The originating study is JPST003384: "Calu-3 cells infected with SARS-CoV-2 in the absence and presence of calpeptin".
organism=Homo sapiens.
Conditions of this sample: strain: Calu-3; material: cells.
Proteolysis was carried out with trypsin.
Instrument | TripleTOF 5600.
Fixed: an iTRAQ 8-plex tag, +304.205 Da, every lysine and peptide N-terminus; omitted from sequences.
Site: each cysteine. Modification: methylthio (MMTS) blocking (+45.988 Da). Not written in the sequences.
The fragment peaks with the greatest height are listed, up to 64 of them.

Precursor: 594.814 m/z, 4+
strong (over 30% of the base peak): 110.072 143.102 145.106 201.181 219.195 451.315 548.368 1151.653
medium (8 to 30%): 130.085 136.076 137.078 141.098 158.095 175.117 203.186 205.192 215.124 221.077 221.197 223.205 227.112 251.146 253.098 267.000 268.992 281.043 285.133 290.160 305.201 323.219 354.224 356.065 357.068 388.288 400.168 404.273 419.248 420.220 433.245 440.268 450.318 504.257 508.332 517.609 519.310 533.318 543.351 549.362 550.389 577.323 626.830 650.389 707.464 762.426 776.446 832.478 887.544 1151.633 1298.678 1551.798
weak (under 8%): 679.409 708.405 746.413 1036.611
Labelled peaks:
| m/z | ion |
|---|---|
| 110.072 | Imm-H |
| 451.315 | y1 |
| 548.368 | y2 |
| 1151.633 | b7 |
| 517.609 | b10+++ |
| 543.351 | b2-NH3 |
| 354.224 | b3++ |
| 707.464 | b3 |
| 1036.611 | b6 |
| 679.409 | y3 |
Leading candidate: RVFITDDFHDM(ox)MPK
Certainty: strong
Monoisotopic mass: 2375.2227 Da
Backbone bonds with an ion: 7 of 13
From protein: Endoplasmin (HSP90B1, P14625)
Position in protein: 415-428
Organism: Homo sapiens
Residues the ladder does not order: R1-F3, I4-D6, F8-D10